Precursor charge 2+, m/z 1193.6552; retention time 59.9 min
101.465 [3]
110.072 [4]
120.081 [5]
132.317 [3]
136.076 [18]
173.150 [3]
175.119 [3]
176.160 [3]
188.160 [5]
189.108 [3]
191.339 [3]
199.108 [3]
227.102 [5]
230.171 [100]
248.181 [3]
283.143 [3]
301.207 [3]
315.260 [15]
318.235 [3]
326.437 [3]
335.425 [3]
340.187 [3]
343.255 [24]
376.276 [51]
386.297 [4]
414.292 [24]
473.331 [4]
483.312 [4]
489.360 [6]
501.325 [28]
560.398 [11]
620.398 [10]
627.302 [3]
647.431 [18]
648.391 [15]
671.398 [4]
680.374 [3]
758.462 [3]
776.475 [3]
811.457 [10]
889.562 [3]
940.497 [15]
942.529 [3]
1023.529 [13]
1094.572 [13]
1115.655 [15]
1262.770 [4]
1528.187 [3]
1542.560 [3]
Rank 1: [+229.1629]-LASFYEM[+15.9949]AIPELESAIK[+229.1629]
Confidence in the match: 99%
Calculated monoisotopic mass: 2385.2907 Da
Precursor mass error: +2.1 ppm
Backbone bonds with an ion: 13 of 16
Source protein: Activating signal cointegrator 1 complex subunit 2 (Ascc2, Q91WR3)
Species: Mus musculus
Measured neutral mass: 2385.296 Da
Fragment ions:
101.465 [3] = ?
110.072 [4] = ?
120.081 [5] = Imm-F
132.317 [3] = ?
136.076 [18] = Imm-Y
173.150 [3] = ?
175.119 [3] = ?
176.160 [3] = ?
188.160 [5] = ?
189.108 [3] = ?
191.339 [3] = ?
199.108 [3] = PE-CO internal
227.102 [5] = PE internal
230.171 [100] = cleaved tag
248.181 [3] = ?
283.143 [3] = ?
301.207 [3] = ?
315.260 [15] = a1
318.235 [3] = ?
326.437 [3] = ?
335.425 [3] = ?
340.187 [3] = IPE internal
343.255 [24] = b1
376.276 [51] = y1
386.297 [4] = a2
414.292 [24] = b2
473.331 [4] = a3
483.312 [4] = b3-H2O
489.360 [6] = y2
501.325 [28] = b3
560.398 [11] = y3
620.398 [10] = a4
627.302 [3] = PELESA internal
647.431 [18] = y4
648.391 [15] = b4
671.398 [4] = ?
680.374 [3] = ?
758.462 [3] = y5-H2O
776.475 [3] = y5
811.457 [10] = b5
889.562 [3] = y6
940.497 [15] = b6
942.529 [3] = ?
1023.529 [13] = ?
1094.572 [13] = b8-CH4SO
1115.655 [15] = y8
1262.770 [4] = ?
1528.187 [3] = ?
1542.560 [3] = ?

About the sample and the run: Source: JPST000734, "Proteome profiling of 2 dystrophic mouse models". Organism: Mus musculus. Conditions of this sample: strain: C57BL/6 background; material: tibialis anterior muscle; health: mixed: healthy and Duchenne muscular dystrophy models; multiplexed genotypes: wild type, mdx, mdx52 (3 mice each); fraction: IEF fraction 37. Proteins were proteolysed with trypsin. The mass spectrometer used was Q Exactive, with HCD as the fragmentation method.